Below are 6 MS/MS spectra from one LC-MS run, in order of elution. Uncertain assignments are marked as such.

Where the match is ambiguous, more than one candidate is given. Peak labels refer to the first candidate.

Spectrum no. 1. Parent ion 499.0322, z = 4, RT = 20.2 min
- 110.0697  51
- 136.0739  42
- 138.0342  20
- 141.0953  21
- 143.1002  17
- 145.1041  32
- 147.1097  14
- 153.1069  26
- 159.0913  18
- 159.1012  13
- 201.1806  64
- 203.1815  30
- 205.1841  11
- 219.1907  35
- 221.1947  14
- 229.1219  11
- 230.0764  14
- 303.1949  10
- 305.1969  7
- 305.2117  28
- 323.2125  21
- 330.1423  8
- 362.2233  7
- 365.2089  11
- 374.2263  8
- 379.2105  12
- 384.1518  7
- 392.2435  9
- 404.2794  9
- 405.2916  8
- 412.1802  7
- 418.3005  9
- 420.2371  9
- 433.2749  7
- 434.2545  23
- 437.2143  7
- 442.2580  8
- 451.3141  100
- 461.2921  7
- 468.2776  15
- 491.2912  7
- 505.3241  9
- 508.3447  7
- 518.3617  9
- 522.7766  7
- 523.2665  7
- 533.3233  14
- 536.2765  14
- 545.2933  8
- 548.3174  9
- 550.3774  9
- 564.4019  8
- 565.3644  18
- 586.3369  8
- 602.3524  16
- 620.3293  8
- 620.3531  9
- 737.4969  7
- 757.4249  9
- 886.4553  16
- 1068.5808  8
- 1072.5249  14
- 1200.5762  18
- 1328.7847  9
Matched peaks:
451.3141 y1
110.0697 Imm-H
305.2117 whole tag
434.2545 b1
1200.5762 b7
565.3644 y2
159.0913 Imm-W
886.4553 b5
602.3524 b3-18
533.3233 b2
1072.5249 b6
379.2105 b4(2+)
757.4249 b4
620.3531 b3
505.3241 a2
Proposed peptides:
- [iTRAQ8plex]-EVSHEWQLINK[iTRAQ8plex] picked at isotope +2: very likely
- [iTRAQ8plex]-EVSHEWQ[Deamidated]LINK[iTRAQ8plex] picked at isotope +1: long shot
The extra dalton could be deamidation or an isotope peak.
Calculated mass: 1990.1097 Da | From protein: Heat shock protein (DS421_19g675950, A0A6B9VEY1) | Protein positions: 260-270

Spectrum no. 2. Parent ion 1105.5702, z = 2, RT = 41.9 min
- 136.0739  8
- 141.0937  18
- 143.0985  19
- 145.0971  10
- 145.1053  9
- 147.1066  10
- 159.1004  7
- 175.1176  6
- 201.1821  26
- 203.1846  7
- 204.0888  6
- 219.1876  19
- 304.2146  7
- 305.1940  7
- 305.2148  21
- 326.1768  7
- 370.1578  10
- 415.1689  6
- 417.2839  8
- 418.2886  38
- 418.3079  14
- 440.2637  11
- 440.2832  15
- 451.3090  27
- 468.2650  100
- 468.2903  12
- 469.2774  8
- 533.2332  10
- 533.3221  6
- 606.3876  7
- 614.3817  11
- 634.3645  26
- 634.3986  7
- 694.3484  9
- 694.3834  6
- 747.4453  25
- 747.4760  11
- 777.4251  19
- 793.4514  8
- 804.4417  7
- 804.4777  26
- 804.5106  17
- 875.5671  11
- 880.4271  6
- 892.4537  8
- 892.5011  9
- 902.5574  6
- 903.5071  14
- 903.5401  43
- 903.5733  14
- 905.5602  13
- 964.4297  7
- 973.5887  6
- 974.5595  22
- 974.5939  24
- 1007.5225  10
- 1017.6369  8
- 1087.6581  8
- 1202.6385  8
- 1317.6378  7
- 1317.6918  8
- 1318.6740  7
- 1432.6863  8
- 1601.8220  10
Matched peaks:
305.2148 whole tag
440.2832 a1
614.3817 y2
1007.5225 b6
892.5011 b5
136.0739 Imm-Y
1317.6918 b8
1432.6863 b9
793.4514 b4
1317.6378 y7
694.3834 b3
Proposed peptides:
- [iTRAQ8plex]-YPEVVDFYDYYK[iTRAQ8plex] picked at isotope +1: likely

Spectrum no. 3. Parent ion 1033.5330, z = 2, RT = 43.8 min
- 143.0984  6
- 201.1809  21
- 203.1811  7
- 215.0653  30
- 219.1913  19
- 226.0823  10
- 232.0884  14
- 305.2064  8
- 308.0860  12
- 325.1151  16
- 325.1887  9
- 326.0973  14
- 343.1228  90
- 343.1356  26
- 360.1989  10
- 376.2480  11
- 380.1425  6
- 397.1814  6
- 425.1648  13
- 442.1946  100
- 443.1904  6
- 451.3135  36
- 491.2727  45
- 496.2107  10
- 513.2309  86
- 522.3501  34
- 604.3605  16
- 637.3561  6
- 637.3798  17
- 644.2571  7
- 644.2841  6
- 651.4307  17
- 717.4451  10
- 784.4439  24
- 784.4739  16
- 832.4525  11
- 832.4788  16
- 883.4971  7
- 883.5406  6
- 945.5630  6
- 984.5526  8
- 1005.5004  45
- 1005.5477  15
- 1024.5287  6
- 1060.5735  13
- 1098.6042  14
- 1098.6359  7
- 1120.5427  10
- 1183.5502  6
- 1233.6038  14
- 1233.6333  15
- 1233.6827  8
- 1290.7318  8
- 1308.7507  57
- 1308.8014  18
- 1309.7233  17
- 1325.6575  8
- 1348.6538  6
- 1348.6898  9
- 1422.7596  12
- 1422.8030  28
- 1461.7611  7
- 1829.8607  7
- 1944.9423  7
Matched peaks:
491.2727 b2
1005.5004 y9
832.4788 b5
604.3605 b3
1233.6333 y11
1060.5735 b7
376.2480 b1
360.1989 y3
1120.5427 y10
717.4451 b4
1461.7611 y13
1348.6538 y12
1024.5287 p-17(2+)
945.5630 b6
Proposed peptides:
- [iTRAQ8plex]-ADLLDIN[Deamidated]GQIFAEQGR picked at isotope +1: likely

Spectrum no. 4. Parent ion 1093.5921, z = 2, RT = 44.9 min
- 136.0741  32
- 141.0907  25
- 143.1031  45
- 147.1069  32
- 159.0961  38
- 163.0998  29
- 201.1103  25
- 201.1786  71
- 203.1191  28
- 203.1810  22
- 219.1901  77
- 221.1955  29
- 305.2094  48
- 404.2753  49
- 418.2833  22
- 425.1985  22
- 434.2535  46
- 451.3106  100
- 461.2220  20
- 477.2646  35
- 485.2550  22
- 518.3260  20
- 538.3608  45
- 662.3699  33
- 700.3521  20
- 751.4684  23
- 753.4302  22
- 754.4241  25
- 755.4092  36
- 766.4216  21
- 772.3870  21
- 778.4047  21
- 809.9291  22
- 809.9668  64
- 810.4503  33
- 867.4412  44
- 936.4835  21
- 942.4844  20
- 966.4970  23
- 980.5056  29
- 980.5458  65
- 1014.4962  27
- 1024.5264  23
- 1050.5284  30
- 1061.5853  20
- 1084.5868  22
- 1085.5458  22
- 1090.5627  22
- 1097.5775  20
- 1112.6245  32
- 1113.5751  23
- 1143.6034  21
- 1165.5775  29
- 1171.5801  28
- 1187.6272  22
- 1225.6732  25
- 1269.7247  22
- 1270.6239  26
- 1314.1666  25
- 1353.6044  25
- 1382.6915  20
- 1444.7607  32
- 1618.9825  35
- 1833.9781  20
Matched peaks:
451.3106 y1
305.2094 whole tag
434.2535 b1
538.3608 y2
867.4412 y13-18(2+)
662.3699 b3
136.0741 Imm-Y
1171.5801 b8
1024.5264 b7
1084.5868 p-17(2+)
1143.6034 a8
Proposed peptides:
- [iTRAQ8plex]-ELDGSFAFVVYDSK[iTRAQ8plex] picked at isotope +1: long shot

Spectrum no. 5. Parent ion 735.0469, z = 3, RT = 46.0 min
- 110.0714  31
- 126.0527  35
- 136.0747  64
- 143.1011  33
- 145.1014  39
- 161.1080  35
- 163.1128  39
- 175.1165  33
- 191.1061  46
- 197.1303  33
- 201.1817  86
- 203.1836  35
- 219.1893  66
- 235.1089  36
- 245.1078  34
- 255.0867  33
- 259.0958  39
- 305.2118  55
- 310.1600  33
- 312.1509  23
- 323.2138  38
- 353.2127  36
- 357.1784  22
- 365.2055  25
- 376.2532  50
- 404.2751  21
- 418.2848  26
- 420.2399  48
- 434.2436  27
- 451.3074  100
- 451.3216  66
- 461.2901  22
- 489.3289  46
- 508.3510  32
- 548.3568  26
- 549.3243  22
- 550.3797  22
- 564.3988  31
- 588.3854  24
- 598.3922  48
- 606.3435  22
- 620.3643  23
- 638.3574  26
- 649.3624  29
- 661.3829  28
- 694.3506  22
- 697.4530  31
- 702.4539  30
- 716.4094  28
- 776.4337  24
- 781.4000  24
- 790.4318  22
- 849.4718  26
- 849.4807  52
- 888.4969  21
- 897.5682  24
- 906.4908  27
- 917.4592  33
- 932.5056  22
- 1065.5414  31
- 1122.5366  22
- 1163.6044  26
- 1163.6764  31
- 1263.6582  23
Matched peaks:
136.0747 Imm-Y
305.2118 whole tag
376.2532 b1
175.1165 y1
716.4094 y8
776.4337 b5
1263.6582 y13
606.3435 b3
Proposed peptides:
- [iTRAQ8plex]-AETVAYDDFVAAGSLAAAR picked at isotope +1: long shot

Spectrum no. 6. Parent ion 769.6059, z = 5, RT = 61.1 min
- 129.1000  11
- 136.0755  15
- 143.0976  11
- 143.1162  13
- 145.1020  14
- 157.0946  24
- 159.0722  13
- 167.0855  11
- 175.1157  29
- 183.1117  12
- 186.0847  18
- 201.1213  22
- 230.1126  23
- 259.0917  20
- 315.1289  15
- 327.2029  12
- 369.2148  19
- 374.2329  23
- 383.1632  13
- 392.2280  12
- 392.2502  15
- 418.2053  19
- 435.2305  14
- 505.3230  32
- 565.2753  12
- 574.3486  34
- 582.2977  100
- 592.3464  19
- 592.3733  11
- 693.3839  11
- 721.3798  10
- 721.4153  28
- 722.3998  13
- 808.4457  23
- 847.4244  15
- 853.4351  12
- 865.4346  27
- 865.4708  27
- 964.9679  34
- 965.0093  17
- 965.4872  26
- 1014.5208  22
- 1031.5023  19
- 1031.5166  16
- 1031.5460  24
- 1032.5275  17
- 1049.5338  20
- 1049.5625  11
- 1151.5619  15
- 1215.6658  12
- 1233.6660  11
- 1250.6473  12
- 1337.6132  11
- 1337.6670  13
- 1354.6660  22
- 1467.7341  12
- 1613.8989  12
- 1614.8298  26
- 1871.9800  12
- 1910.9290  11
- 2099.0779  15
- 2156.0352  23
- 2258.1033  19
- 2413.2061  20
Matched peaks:
582.2977 y4
964.9679 y16(2+)
574.3486 b3-18
505.3230 b2
175.1157 y1
721.4153 b4
865.4708 b6
1614.8298 y13
808.4457 b5
2156.0352 y19
230.1126 internal TGA
1014.5208 y17(2+)
201.1213 internal LS
1354.6660 y11
1049.5338 b8
2413.2061 y22
418.2053 y3-17
369.2148 internal PSIA
186.0847 internal GQ
1032.5275 b8-18 iso1
1031.5166 b8-18
392.2502 b1
136.0755 Imm-Y
1151.5619 y9-17
2099.0779 y18
315.1289 internal GQE
435.2305 y3
1337.6670 y11-17
327.2029 internal AVVG
853.4351 y6
1215.6658 b10-18
565.2753 y4-17
1467.7341 y12
183.1117 internal LS-18
1233.6660 b10
1910.9290 y16-18
Proposed peptides:
- [iTRAQ8plex]-SLSESGPSIAVVGVTGAVGQEFLSVLSDRDFPYR: near certain
Calculated mass: 3842.9997 Da | Mass error: -1.7 ppm | Termini: one end was not made by the enzyme

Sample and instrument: Species: Arachis hypogaea. Sample conditions: run type: fraction series; material: shell; extract: high-pH reversed-phase peptide fraction; itraq channels: mixed treatment conditions. Digestion enzyme: trypsin. Recorded on TripleTOF 5600.